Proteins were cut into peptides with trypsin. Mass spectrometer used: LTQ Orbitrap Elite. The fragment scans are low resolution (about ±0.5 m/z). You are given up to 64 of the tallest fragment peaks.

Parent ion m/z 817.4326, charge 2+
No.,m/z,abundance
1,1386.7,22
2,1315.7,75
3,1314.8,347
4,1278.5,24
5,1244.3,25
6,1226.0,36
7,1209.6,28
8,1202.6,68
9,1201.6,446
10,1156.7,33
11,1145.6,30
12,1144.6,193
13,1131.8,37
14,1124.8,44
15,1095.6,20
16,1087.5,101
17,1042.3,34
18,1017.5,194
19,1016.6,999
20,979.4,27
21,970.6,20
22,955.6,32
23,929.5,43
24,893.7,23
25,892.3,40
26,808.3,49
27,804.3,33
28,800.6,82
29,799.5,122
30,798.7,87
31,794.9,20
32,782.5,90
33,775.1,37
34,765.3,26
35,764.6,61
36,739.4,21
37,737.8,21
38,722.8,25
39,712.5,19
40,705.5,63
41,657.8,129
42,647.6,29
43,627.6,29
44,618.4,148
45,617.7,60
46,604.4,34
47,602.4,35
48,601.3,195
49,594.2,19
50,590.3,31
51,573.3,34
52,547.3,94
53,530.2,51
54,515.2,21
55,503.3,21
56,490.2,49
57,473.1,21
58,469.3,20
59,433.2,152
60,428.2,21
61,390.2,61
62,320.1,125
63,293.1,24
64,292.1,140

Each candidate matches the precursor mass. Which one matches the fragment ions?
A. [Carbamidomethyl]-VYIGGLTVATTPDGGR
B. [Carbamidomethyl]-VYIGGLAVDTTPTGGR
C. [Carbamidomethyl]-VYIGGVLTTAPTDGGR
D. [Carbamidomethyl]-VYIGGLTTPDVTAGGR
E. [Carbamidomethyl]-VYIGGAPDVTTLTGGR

Answer E: [Carbamidomethyl]-VYIGGAPDVTTLTGGR. Matching b and y ions: 13 for A, 15 for B, 13 for C, 12 for D and 22 for E.

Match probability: 0.85
Marked peaks: 390.2 y4, 503.3 y5, 604.4 y6, 705.5 y7, 1016.6 y10, 1087.5 y11, 1144.6 y12, 1201.6 y13, 1314.8 y14, 657.8 y14++, 739.4 y15++, 320.1 b2, 433.2 b3, 490.2 b4, 547.3 b5, 618.4 b6, 929.5 b9, 292.1 a2, 590.3 a6, 601.3 y13++ or b6-NH3, 1017.5 y10 isotope, 1145.6 y12 isotope, 1202.6 y13 isotope, 1315.7 y14 isotope